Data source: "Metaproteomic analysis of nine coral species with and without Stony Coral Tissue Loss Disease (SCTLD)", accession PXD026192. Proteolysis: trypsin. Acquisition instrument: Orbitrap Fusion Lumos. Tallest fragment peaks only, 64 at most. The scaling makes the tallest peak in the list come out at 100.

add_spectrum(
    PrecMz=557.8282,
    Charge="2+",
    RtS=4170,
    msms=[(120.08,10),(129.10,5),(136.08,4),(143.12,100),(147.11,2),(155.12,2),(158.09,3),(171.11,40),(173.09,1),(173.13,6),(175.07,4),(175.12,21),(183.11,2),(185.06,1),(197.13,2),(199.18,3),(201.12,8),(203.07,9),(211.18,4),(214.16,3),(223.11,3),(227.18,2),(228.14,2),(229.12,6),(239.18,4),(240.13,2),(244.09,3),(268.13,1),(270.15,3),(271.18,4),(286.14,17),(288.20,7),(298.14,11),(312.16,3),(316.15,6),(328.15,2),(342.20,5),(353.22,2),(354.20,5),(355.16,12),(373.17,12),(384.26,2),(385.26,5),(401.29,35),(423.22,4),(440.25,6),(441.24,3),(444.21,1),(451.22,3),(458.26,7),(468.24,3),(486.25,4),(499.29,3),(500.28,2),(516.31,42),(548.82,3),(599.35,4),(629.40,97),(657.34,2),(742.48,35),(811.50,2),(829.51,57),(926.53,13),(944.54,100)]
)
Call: GLDSLLDLLR, probability 99%
Calculated mass: 1113.6394 Da | Error: +2.2 ppm | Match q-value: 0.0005
Annotated peaks: 143.12 -> a2, 944.54 -> y8, 629.40 -> y5, 829.51 -> y7, 516.31 -> y4, 171.11 -> b2, 401.29 -> y3, 742.48 -> y6, 175.12 -> y1, 286.14 -> b3, 926.53 -> y8-18, 373.17 -> b4, 355.16 -> b4-18, 298.14 -> internal-LDS-18, 203.07 -> internal-DS, 201.12 -> internal-SL, 288.20 -> y2, 458.26 -> a5, 229.12 -> internal-LD, 173.13 -> internal-SL-28, 316.15 -> internal-LDS, 342.20 -> internal-LLD, 271.18 -> y2-17, 599.35 -> b6, 175.07 -> internal-DS-28, 486.25 -> b5, 468.24 -> b5-18, 199.18 -> internal-LL-28, 499.29 -> y4-17, 548.82 -> precursor-18(2+), 158.09 -> y1-17, 183.11 -> internal-SL-18, 227.18 -> internal-LL, 384.26 -> y3-17, 811.50 -> y7-18, 185.06 -> internal-DS-18, 268.13 -> b3-18